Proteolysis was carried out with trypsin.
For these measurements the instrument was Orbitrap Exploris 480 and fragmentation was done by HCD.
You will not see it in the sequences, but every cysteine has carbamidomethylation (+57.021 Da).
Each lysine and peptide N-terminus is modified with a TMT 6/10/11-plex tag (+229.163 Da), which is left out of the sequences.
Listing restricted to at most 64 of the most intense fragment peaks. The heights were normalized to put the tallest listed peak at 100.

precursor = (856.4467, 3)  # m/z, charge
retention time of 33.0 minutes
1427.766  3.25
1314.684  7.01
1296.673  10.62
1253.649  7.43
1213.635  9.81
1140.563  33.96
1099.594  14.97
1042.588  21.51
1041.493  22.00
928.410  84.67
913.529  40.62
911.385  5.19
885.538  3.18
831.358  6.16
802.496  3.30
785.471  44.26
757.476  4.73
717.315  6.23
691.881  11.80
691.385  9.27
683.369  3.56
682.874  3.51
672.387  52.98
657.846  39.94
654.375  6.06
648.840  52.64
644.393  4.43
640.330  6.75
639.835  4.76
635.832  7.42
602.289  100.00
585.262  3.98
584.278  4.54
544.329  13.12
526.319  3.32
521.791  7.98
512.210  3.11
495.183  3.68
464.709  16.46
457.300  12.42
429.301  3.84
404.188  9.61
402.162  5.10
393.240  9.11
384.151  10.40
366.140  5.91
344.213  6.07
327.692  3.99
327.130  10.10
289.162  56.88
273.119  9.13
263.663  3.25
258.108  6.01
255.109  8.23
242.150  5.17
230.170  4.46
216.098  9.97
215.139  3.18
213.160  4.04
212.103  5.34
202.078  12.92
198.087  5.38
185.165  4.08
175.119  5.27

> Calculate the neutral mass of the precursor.
2566.318 Da, the result of (m/z minus 1.00728) times 3.

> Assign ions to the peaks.
175.119 y1 +R
289.162 y3 +GG
404.188 y4 +N(deam)
602.289 y6 +PT
717.315 y7 +D
831.358 y8 +N
928.410 y9 +P
464.709 y9^2
1041.493 y10 +I
1140.563 y11 +V
1253.649 y12 +I
344.213 b1 +N
457.300 b2 +I
544.329 b3 +S
672.387 b4 +Q
785.471 b5 +L
913.529 b6 +Q
1099.594 b8 +EG
1213.635 b9 +N
1314.684 b10 +T
1427.766 b11 +I
584.278 y6-H2O
585.262 y6-NH3
911.385 y9-NH3
526.319 b3-H2O
654.375 b4-H2O
1296.673 b10-H2O
429.301 a2
644.393 a4
757.476 a5
885.538 a6
185.165 internal-IV-CO
198.087 internal-SQ-H2O
212.103 internal-PN
213.160 internal-IV
215.139 internal-TI
216.098 internal-SQ
242.150 internal-QL
255.109 internal-GNT-H2O
258.108 internal-QE
273.119 internal-GNT
327.130 internal-PND
402.162 internal-EGNT
230.170 tag ion

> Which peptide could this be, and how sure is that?
1) NISQLQEGNTIVIPNDPTN(deam)GGR (98%)

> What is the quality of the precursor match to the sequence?
The theoretical value, m/z 856.4469, yields a relative error of -0.3 ppm.

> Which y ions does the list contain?
y1, y3, y4, y6, y7, y8, y9, y10, y11 and y12.

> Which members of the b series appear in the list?
b1, b2, b3, b4, b5, b6, b8, b9, b10 and b11.